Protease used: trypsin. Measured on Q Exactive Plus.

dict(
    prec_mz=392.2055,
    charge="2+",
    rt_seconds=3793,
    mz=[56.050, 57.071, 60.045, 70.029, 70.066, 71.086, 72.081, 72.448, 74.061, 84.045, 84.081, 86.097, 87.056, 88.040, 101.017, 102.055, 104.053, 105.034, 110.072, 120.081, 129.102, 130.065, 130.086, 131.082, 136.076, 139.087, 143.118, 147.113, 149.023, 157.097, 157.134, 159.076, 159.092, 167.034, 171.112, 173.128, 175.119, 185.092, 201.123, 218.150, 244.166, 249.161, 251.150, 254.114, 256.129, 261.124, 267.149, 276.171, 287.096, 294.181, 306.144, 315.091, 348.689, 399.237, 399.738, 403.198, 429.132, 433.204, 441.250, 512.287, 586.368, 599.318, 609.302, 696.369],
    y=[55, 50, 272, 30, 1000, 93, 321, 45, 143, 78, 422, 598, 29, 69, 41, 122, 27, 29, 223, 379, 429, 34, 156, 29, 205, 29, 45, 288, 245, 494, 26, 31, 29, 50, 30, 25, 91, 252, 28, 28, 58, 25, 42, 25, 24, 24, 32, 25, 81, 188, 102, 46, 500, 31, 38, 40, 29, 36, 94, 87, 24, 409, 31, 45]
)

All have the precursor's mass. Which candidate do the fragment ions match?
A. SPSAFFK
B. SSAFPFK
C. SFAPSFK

Answer: A

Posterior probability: 99%
Assigned peaks: 147.113 -> y1, 294.181 -> y2, 441.250 -> y3, 512.287 -> y4, 599.318 -> y5, 696.369 -> y6, 348.689 -> y6++, 185.092 -> b2, 129.102 -> y1-H2O, 130.086 -> y1-NH3, 276.171 -> y2-H2O, 254.114 -> b3-H2O, 60.045 -> a1, 157.097 -> a2, 131.082 -> SA-CO internal, 159.076 -> SA internal, 256.129 -> PSA internal, 306.144 -> SAF internal, 403.198 -> PSAF internal, 70.066 -> imm. P, 84.081 -> imm. K-NH3, 120.081 -> imm. F